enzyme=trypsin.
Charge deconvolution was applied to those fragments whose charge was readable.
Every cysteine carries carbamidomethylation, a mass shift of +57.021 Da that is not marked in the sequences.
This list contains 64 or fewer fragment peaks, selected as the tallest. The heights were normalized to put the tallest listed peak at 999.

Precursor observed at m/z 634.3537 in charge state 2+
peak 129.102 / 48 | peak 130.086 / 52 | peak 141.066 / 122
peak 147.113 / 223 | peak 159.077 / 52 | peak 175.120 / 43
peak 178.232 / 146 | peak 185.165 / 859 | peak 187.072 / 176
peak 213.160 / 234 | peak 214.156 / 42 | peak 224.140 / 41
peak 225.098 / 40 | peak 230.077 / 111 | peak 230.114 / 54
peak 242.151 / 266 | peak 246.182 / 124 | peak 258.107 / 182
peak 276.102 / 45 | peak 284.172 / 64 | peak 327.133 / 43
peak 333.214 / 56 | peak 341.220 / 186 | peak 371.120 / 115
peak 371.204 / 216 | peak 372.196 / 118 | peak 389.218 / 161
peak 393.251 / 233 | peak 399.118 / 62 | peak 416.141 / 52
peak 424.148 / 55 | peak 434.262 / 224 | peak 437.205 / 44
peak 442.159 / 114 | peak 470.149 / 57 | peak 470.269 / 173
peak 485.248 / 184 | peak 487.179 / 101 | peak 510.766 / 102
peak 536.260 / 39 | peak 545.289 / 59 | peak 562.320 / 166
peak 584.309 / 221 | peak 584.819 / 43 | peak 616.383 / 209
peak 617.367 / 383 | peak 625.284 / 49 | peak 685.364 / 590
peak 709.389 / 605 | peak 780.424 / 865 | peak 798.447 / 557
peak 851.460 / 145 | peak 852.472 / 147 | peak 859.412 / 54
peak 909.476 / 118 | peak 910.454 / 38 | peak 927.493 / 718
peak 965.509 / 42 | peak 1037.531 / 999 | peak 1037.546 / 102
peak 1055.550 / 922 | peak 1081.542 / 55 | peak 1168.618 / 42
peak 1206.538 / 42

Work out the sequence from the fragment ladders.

The precursor has m/z 634.3537 and charge 2+, which gives a neutral mass of 1266.693 Da.

The y ladder begins at 19.018 (water plus a proton) and is read from the C-terminus:
y1 147.113: +128.095 = K
y2 284.172: +137.059 = H
y3 371.204: +87.032 = S
y4 485.248: +114.044 = N
y5 584.309: +99.061 = V
y6 685.364: +101.055 = T
y7 798.447: +113.083 = L/I
y8 927.493: +129.046 = E
y9 1055.550: +128.057 = Q
From the end of the y ladder to the whole peptide (MH+): 212.15 = a gap that could be L/I + V

b series from the N-terminal end, starting value H+ (1.007):
b2 213.160: +212.153 = a gap that could be L/I + V
b3 341.220: +128.060 = Q

Partial sequence: <212.153>QELTVNSHK. L stands for leucine or isoleucine, which have the same mass.

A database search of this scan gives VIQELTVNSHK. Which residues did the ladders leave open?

212.153: VI, 212.152 by calculation
Its calculated mass is 1266.693 Da, and the precursor gives 1266.693.

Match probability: 0.99
Fragment annotation:
ion	m/z
y1 +K	147.113
y2 +H	284.172
y3 +S	371.204
y4 +N	485.248
y5 +V	584.309
y6 +T	685.364
y7 +L	798.447
y8 +E	927.493
y9 +Q	1055.550
y10^2 +I	584.819
b2 +VI	213.160
b3 +Q	341.220
y1-H2O	129.102
y1-NH3	130.086
y8-H2O	909.476
y8-NH3	910.454
y9-H2O	1037.531
a2	185.165
int IQ-CO	214.156
int SH	225.098
int QE-CO	230.114
int IQ	242.151
int QE	258.107